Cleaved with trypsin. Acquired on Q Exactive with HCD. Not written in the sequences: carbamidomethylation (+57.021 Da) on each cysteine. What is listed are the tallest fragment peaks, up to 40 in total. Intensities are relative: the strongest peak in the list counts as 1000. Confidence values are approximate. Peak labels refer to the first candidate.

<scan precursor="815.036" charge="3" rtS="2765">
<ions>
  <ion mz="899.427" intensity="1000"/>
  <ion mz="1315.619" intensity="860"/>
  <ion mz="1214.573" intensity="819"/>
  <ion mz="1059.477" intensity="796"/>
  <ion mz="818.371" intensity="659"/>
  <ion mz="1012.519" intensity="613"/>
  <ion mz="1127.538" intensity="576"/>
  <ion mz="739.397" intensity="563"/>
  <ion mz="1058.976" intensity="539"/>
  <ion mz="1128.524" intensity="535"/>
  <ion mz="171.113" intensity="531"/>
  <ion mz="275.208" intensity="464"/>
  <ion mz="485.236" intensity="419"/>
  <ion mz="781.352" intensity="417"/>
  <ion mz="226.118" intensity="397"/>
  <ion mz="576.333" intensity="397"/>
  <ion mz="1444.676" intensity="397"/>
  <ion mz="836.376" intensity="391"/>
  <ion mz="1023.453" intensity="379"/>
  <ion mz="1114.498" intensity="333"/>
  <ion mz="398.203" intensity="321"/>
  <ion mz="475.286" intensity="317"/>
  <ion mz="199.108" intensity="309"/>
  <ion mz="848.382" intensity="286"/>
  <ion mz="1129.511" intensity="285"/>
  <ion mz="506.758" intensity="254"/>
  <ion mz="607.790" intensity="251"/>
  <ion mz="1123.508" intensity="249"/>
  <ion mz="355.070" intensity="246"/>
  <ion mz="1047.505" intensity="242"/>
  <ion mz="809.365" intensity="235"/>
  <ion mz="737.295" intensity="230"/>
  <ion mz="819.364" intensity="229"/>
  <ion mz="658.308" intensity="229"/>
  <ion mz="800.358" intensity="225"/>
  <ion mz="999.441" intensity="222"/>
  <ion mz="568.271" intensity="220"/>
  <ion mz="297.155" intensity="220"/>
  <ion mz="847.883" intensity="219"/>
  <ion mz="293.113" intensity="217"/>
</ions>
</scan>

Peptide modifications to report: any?
The answer is no.

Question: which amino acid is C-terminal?
Lysine (K)

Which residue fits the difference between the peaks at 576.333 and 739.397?
It works out to 163.064, which fits tyrosine (Y) (residue mass 163.063).

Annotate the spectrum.
275.208: y2; 475.286: y4; 576.333: y5; 739.397: y6; 899.427: y7; 1012.519: y8; 506.758: y8²⁺; 1127.538: y9; 1214.573: y10; 607.790: y10²⁺; 1315.619: y11; 658.308: y11²⁺; 847.883: y14²⁺; 1023.453: y17²⁺; 1058.976: y18²⁺; 781.352: y20³⁺; 199.108: b2; 398.203: b4; 485.236: b5; 836.376: b8; 999.441: b9; 568.271: b6-H2O; 818.371: b8-H2O; 171.113: a2; 809.365: precursor-NH3³⁺; 226.118: int. PQ; 293.113: int. YE; 297.155: int. PQA; 848.382: y14²⁺ 13C; 1059.477: y18²⁺ 13C

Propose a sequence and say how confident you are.
TPQASTYSYETSDLCYTAEKK
Conf.: secure, 98%